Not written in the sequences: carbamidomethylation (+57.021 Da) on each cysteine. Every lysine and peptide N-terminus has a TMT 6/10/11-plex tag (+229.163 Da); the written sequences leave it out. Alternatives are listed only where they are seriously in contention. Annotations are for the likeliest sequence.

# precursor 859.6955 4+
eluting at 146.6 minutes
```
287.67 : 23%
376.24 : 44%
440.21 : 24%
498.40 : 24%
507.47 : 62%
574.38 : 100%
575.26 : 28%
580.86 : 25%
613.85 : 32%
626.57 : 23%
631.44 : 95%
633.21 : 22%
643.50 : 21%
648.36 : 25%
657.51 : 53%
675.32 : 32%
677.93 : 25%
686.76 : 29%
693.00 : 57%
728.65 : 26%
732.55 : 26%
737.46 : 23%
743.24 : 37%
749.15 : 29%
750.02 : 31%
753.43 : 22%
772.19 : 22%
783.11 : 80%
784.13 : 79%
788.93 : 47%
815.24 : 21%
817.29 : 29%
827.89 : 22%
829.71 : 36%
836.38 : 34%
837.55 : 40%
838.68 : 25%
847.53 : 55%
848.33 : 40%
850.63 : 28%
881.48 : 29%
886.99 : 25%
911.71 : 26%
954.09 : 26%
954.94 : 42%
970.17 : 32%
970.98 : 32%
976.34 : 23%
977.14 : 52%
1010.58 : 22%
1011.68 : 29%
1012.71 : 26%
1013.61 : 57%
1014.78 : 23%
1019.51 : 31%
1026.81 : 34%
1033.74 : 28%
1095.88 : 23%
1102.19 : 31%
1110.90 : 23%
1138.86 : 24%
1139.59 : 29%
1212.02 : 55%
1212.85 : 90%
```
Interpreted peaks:
mz,ion
287.67,y3++
376.24,y1
507.47,y8++
574.38,y3
575.26,y3 iso1
580.86,y9++
631.44,y4
829.71,b14++
970.17,y15++
976.34,b16++
1010.58,b7-NH3
1013.61,y8
1014.78,y8 iso1
1026.81,y16++
1033.74,b17++
1138.86,b19++
1212.02,b20++
ID: SPQELDQGTGAALCFFNPLFPGDLGPTK 90%
Chemical formula: C150[13C]8H241N35[15N]2O46S
Mass error: -1.7 ppm
Explained intensity: 31%
Bonds covered: 10 of 27
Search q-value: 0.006
From protein: Ras and Rab interactor 1 (RIN1, Q13671)
Protein positions: 210-237
Measured neutral mass: 3434.753 Da

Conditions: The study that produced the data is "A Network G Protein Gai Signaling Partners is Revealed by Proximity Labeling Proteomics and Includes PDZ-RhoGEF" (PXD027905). Sampled organism(s): Homo sapiens. Digestion of the proteins employed trypsin. Instrument used: Orbitrap Fusion. Fragmentation used: CID. The fragment scans are low resolution (about ±0.5 m/z).